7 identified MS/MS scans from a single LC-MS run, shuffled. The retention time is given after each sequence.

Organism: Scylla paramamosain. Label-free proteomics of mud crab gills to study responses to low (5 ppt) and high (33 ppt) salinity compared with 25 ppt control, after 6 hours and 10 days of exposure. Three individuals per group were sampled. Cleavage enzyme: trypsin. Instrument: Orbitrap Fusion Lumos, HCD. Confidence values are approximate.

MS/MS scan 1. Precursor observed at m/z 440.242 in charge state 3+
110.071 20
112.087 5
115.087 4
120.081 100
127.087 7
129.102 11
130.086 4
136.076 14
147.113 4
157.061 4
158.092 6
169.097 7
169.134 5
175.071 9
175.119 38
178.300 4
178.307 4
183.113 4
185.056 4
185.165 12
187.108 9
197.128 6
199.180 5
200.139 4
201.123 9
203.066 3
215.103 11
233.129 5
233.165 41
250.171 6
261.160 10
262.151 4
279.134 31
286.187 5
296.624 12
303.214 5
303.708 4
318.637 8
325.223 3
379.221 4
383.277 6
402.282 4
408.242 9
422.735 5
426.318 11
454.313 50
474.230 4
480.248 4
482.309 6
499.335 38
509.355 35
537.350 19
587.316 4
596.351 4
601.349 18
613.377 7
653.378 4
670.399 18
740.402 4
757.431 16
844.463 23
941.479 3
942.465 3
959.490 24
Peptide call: FLVDSSGNPVKR (confident, 99%)
Peak identities:
110.071 20 ?
112.087 5 imm(R-NH3)
115.087 4 ?
120.081 100 imm(F)
127.087 7 ?
129.102 11 ?
130.086 4 ?
136.076 14 ?
147.113 4 ?
157.061 4 internal-SS-H2O
158.092 6 y1-NH3
169.097 7 ?
169.134 5 internal-PV-CO
175.071 9 internal-SS
175.119 38 y1
178.300 4 ?
178.307 4 ?
183.113 4 ?
185.056 4 internal-DS-H2O
185.165 12 ?
187.108 9 internal-VD-CO
197.128 6 internal-PV
199.180 5 ?
200.139 4 ?
201.123 9 ?
203.066 3 internal-DS
215.103 11 internal-VD
233.129 5 ?
233.165 41 a2
250.171 6 y4++
261.160 10 b2
262.151 4 ?
279.134 31 ?
286.187 5 y2-NH3
296.624 12 ?
303.214 5 y2
303.708 4 ?
318.637 8 ?
325.223 3 internal-PVK
379.221 4 y7++
383.277 6 ?
402.282 4 y3
408.242 9 ?
422.735 5 y8++
426.318 11 ?
454.313 50 ?
474.230 4 ?
480.248 4 y9++
482.309 6 y4-NH3
499.335 38 y4
509.355 35 ?
537.350 19 ?
587.316 4 ?
596.351 4 y5-NH3
601.349 18 ?
613.377 7 y5
653.378 4 y6-NH3
670.399 18 y6
740.402 4 y7-NH3
757.431 16 y7
844.463 23 y8
941.479 3 y9-H2O
942.465 3 y9-NH3
959.490 24 y9
tR = 20.7 min

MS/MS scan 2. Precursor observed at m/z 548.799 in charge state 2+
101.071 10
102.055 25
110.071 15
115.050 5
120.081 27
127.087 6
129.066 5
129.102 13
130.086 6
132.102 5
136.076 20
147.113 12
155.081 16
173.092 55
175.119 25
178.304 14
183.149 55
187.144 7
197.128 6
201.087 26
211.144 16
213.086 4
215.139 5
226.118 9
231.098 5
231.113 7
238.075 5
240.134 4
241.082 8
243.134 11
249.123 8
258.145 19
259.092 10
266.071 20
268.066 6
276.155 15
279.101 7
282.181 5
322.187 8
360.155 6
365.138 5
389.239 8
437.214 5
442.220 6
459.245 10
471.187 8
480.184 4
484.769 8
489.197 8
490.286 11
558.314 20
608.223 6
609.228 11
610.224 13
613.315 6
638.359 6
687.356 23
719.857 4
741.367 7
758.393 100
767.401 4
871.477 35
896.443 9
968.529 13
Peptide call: GAPIAEVHFR (confident, 99%)
Peak identities:
101.071 10 a2
102.055 25 imm(E)
110.071 15 imm(H)
115.050 5 ?
120.081 27 imm(F)
127.087 6 ?
129.066 5 b2
129.102 13 ?
130.086 6 ?
132.102 5 ?
136.076 20 ?
147.113 12 ?
155.081 16 ?
173.092 55 ?
175.119 25 y1
178.304 14 ?
183.149 55 ?
187.144 7 ?
197.128 6 ?
201.087 26 ?
211.144 16 ?
213.086 4 ?
215.139 5 ?
226.118 9 b3
231.098 5 ?
231.113 7 ?
238.075 5 ?
240.134 4 ?
241.082 8 ?
243.134 11 ?
249.123 8 ?
258.145 19 ?
259.092 10 ?
266.071 20 ?
268.066 6 ?
276.155 15 ?
279.101 7 ?
282.181 5 internal-API
322.187 8 y2
360.155 6 ?
365.138 5 ?
389.239 8 ?
437.214 5 internal-AEVH
442.220 6 y3-NH3
459.245 10 y3
471.187 8 ?
480.184 4 ?
484.769 8 y8++
489.197 8 ?
490.286 11 ?
558.314 20 y4
608.223 6 ?
609.228 11 ?
610.224 13 ?
613.315 6 ?
638.359 6 ?
687.356 23 y5
719.857 4 ?
741.367 7 y6-NH3
758.393 100 y6
767.401 4 ?
871.477 35 y7
896.443 9 ?
968.529 13 y8
tR = 22.1 min

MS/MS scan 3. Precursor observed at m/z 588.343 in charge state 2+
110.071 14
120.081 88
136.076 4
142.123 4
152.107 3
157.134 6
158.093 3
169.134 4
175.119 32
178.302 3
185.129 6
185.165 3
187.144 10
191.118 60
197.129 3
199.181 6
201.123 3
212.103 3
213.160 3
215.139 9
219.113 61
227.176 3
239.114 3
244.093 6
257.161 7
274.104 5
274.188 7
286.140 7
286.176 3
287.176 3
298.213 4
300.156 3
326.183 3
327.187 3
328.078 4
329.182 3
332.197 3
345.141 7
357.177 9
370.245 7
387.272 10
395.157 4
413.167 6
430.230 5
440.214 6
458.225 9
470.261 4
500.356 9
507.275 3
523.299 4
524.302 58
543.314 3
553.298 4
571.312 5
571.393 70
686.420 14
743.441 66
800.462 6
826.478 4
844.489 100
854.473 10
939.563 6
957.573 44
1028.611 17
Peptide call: FALTGDALLVR (confident, 99%)
Peak identities:
110.071 14 ?
120.081 88 imm(F)
136.076 4 ?
142.123 4 ?
152.107 3 ?
157.134 6 internal-AL-CO
158.093 3 y1-NH3
169.134 4 ?
175.119 32 y1
178.302 3 ?
185.129 6 internal-AL
185.165 3 internal-LV-CO
187.144 10 internal-LT-CO
191.118 60 a2
197.129 3 internal-LT-H2O
199.181 6 internal-LL-CO
201.123 3 ?
212.103 3 ?
213.160 3 internal-LV
215.139 9 internal-LT
219.113 61 b2
227.176 3 internal-LL
239.114 3 ?
244.093 6 internal-GDA
257.161 7 y2-NH3
274.104 5 internal-TGD
274.188 7 y2
286.140 7 ?
286.176 3 internal-ALT
287.176 3 ?
298.213 4 internal-ALL
300.156 3 internal-DAL
326.183 3 ?
327.187 3 ?
328.078 4 ?
329.182 3 ?
332.197 3 b3
345.141 7 internal-TGDA
357.177 9 internal-GDAL
370.245 7 y3-NH3
387.272 10 y3
395.157 4 ?
413.167 6 ?
430.230 5 ?
440.214 6 ?
458.225 9 ?
470.261 4 ?
500.356 9 y4
507.275 3 ?
523.299 4 ?
524.302 58 ?
543.314 3 ?
553.298 4 ?
571.312 5 ?
571.393 70 y5
686.420 14 y6
743.441 66 y7
800.462 6 ?
826.478 4 y8-H2O
844.489 100 y8
854.473 10 ?
939.563 6 y9-H2O
957.573 44 y9
1028.611 17 y10
tR = 48.2 min

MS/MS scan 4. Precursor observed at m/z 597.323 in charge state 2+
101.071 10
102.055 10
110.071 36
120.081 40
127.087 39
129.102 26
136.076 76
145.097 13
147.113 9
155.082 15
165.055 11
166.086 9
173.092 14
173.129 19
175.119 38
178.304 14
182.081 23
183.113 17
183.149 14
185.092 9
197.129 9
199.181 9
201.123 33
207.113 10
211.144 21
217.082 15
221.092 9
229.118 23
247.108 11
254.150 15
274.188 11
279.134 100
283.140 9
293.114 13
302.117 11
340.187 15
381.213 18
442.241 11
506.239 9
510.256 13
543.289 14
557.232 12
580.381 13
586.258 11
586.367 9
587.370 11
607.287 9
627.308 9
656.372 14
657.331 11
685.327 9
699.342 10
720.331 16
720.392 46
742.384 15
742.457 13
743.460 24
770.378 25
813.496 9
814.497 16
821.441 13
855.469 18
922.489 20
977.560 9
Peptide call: ATVTTPLESFK (confident, 99%)
Peak identities:
101.071 10 ?
102.055 10 imm(E)
110.071 36 ?
120.081 40 imm(F)
127.087 39 ?
129.102 26 y1-H2O
136.076 76 ?
145.097 13 a2
147.113 9 y1
155.082 15 b2-H2O
165.055 11 ?
166.086 9 ?
173.092 14 b2
173.129 19 ?
175.119 38 ?
178.304 14 ?
182.081 23 ?
183.113 17 ?
183.149 14 ?
185.092 9 ?
197.129 9 ?
199.181 9 ?
201.123 33 ?
207.113 10 ?
211.144 21 ?
217.082 15 ?
221.092 9 ?
229.118 23 ?
247.108 11 ?
254.150 15 b3-H2O
274.188 11 ?
279.134 100 ?
283.140 9 ?
293.114 13 ?
302.117 11 ?
340.187 15 ?
381.213 18 y3
442.241 11 ?
506.239 9 ?
510.256 13 y4
543.289 14 ?
557.232 12 ?
580.381 13 ?
586.258 11 ?
586.367 9 ?
587.370 11 ?
607.287 9 ?
627.308 9 ?
656.372 14 ?
657.331 11 ?
685.327 9 ?
699.342 10 ?
720.331 16 ?
720.392 46 y6
742.384 15 ?
742.457 13 ?
743.460 24 ?
770.378 25 ?
813.496 9 ?
814.497 16 ?
821.441 13 y7
855.469 18 ?
922.489 20 y8
977.560 9 ?
tR = 33.0 min

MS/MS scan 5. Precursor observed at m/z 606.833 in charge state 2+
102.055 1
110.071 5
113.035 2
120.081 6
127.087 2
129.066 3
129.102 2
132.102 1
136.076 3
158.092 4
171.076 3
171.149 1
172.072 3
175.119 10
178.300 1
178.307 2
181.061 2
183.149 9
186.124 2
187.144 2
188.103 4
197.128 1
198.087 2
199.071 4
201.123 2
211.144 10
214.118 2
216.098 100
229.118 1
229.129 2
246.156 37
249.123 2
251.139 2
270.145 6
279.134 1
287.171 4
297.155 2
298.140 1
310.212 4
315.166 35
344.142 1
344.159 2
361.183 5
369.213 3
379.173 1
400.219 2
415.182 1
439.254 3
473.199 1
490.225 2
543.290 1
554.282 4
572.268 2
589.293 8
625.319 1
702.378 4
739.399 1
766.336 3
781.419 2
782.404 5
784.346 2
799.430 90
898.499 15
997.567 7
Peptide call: TNVVPIVEDAR (confident, 99%)
Peak identities:
102.055 1 imm(E)
110.071 5 ?
113.035 2 ?
120.081 6 ?
127.087 2 ?
129.066 3 ?
129.102 2 ?
132.102 1 ?
136.076 3 ?
158.092 4 y1-NH3
171.076 3 ?
171.149 1 ?
172.072 3 ?
175.119 10 y1
178.300 1 ?
178.307 2 ?
181.061 2 ?
183.149 9 internal-PI-CO
186.124 2 internal-NV-CO
187.144 2 ?
188.103 4 a2
197.128 1 internal-VP
198.087 2 b2-H2O
199.071 4 b2-NH3
201.123 2 internal-VE-CO
211.144 10 internal-PI
214.118 2 internal-NV
216.098 100 b2
229.118 1 internal-VE
229.129 2 y2-NH3
246.156 37 y2
249.123 2 ?
251.139 2 ?
270.145 6 ?
279.134 1 ?
287.171 4 a3
297.155 2 b3-H2O
298.140 1 b3-NH3
310.212 4 internal-VPI
315.166 35 b3
344.142 1 internal-VED
344.159 2 y3-NH3
361.183 5 y3
369.213 3 ?
379.173 1 ?
400.219 2 y7++
415.182 1 internal-VEDA
439.254 3 internal-PIVE
473.199 1 y4-NH3
490.225 2 y4
543.290 1 ?
554.282 4 internal-PIVED
572.268 2 y5-NH3
589.293 8 y5
625.319 1 internal-PIVEDA
702.378 4 y6
739.399 1 ?
766.336 3 ?
781.419 2 y7-H2O
782.404 5 y7-NH3
784.346 2 ?
799.430 90 y7
898.499 15 y8
997.567 7 y9
tR = 29.8 min

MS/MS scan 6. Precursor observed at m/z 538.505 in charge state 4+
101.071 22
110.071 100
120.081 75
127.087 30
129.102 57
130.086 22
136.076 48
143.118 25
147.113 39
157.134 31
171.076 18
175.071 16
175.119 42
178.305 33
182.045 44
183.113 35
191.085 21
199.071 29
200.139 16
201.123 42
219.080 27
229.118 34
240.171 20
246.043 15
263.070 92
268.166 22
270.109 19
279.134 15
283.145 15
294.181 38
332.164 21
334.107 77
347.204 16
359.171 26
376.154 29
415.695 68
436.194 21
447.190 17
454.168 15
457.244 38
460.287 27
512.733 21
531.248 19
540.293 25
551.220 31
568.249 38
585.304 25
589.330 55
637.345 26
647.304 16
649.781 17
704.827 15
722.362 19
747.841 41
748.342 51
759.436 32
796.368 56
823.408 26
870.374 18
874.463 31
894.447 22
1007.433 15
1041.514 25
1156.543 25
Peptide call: LDM[Oxidation]ALPSGGHDFATHQYFK (confident, 99%)
Peak identities:
101.071 22 imm(Q)
110.071 100 imm(H)
120.081 75 imm(F)
127.087 30 ?
129.102 57 y1-H2O
130.086 22 y1-NH3
136.076 48 imm(Y)
143.118 25 ?
147.113 39 y1
157.134 31 ?
171.076 18 ?
175.071 16 ?
175.119 42 ?
178.305 33 ?
182.045 44 ?
183.113 35 ?
191.085 21 ?
199.071 29 ?
200.139 16 ?
201.123 42 a2
219.080 27 ?
229.118 34 b2
240.171 20 ?
246.043 15 ?
263.070 92 ?
268.166 22 ?
270.109 19 ?
279.134 15 ?
283.145 15 ?
294.181 38 y2
332.164 21 internal-M[Oxidation]AL
334.107 77 internal-DM[Oxidation]A
347.204 16 ?
359.171 26 ?
376.154 29 b3
415.695 68 ?
436.194 21 internal-PSGGH
447.190 17 b4
454.168 15 ?
457.244 38 y3
460.287 27 ?
512.733 21 ?
531.248 19 y14+++
540.293 25 ?
551.220 31 internal-PSGGHD
568.249 38 ?
585.304 25 y4
589.330 55 ?
637.345 26 ?
647.304 16 y10++
649.781 17 ?
704.827 15 ?
722.362 19 y5
747.841 41 y13++
748.342 51 y13++ isotope
759.436 32 ?
796.368 56 y14++
823.408 26 y6
870.374 18 ?
874.463 31 ?
894.447 22 y7
1007.433 15 ?
1041.514 25 y8
1156.543 25 y9
tR = 29.3 min

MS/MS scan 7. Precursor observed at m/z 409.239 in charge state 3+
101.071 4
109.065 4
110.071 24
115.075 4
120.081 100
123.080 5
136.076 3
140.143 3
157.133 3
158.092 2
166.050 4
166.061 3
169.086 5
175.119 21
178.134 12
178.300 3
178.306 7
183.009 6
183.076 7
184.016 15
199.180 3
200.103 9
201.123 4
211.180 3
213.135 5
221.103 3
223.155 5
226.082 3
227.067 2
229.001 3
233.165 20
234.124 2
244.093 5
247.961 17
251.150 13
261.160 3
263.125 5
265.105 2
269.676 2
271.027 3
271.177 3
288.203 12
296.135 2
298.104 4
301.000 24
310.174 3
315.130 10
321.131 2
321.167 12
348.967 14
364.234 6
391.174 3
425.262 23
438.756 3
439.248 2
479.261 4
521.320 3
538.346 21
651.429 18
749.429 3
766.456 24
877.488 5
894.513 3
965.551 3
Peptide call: FLAQDILHLR (confident, 99%)
Peak identities:
101.071 4 imm(Q)
109.065 4 ?
110.071 24 imm(H)
115.075 4 ?
120.081 100 imm(F)
123.080 5 ?
136.076 3 ?
140.143 3 ?
157.133 3 ?
158.092 2 y1-NH3
166.050 4 ?
166.061 3 ?
169.086 5 ?
175.119 21 y1
178.134 12 ?
178.300 3 ?
178.306 7 ?
183.009 6 ?
183.076 7 ?
184.016 15 ?
199.180 3 ?
200.103 9 internal-AQ
201.123 4 ?
211.180 3 ?
213.135 5 y3++
221.103 3 ?
223.155 5 internal-LH-CO
226.082 3 ?
227.067 2 ?
229.001 3 ?
233.165 20 a2
234.124 2 ?
244.093 5 internal-QD
247.961 17 ?
251.150 13 internal-LH
261.160 3 b2
263.125 5 ?
265.105 2 ?
269.676 2 y4++
271.027 3 ?
271.177 3 y2-NH3
288.203 12 y2
296.135 2 ?
298.104 4 ?
301.000 24 ?
310.174 3 ?
315.130 10 internal-AQD
321.131 2 ?
321.167 12 ?
348.967 14 ?
364.234 6 internal-ILH
391.174 3 ?
425.262 23 y3
438.756 3 y7-H2O++
439.248 2 y7-NH3++
479.261 4 internal-DILH
521.320 3 y4-NH3
538.346 21 y4
651.429 18 y5
749.429 3 y6-NH3
766.456 24 y6
877.488 5 y7-NH3
894.513 3 y7
965.551 3 y8
tR = 44.8 min